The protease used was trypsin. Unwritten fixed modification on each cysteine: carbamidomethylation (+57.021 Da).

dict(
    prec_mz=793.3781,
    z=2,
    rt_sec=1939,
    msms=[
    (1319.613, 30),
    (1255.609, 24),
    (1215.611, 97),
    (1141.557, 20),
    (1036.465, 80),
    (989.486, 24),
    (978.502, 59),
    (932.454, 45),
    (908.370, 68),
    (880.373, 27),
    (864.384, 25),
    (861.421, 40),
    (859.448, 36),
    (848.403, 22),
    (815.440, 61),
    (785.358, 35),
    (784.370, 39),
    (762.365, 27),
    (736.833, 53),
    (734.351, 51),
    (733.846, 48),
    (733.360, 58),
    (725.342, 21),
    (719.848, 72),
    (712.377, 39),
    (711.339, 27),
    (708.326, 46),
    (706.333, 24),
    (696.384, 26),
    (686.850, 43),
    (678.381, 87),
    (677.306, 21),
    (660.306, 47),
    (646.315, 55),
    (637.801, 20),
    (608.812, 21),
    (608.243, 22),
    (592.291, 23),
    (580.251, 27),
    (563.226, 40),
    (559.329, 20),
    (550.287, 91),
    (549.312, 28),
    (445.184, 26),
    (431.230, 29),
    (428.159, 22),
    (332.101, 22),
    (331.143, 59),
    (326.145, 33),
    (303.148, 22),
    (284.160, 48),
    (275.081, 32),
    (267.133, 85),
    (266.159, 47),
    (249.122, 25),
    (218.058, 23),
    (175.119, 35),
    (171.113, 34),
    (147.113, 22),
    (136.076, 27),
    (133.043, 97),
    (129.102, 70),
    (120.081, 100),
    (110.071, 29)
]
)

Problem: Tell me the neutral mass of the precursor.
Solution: 1584.742 Da, the result of (m/z minus 1.00728) times 2.

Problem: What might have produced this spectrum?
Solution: LGCNYYHKPSVFT, firm, 99%

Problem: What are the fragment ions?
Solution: 110.071 [H immonium]; 120.081 [F immonium]; 133.043 [C(cam) immonium]; 136.076 [Y immonium]; 171.113 [b2]; 218.058 [internal GC]; 249.122 [y2-18]; 266.159 [internal HK]; 267.133 [y2]; 275.081 [internal CN]; 284.160 [internal PSV]; 303.148 [a3]; 331.143 [b3]; 332.101 [internal GCN]; 428.159 [b4-17]; 431.230 [internal PSVF]; 445.184 [b4]; 550.287 [y5]; 580.251 [a5]; 592.291 [internal YYHK]; 608.243 [b5]; 660.306 [b11(2+)]; 678.381 [y6]; 708.326 [y11(2+)]; 733.846 [b12(2+)]; 734.351 [b12(2+)+i]; 736.833 [y12(2+)]; 784.370 [p-18(2+)]; 815.440 [y7]; 880.373 [a7]; 908.370 [b7]; 978.502 [y8]; 1036.465 [b8]; 1141.557 [y9]; 1255.609 [y10]; 1319.613 [b11]

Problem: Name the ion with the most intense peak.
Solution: The peak at m/z 120.081 is the ion F immonium, which here means the immonium ion of phenylalanine.

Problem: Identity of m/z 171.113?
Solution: m/z 171.113: b2, the first 2 residues (LG), charge 1+.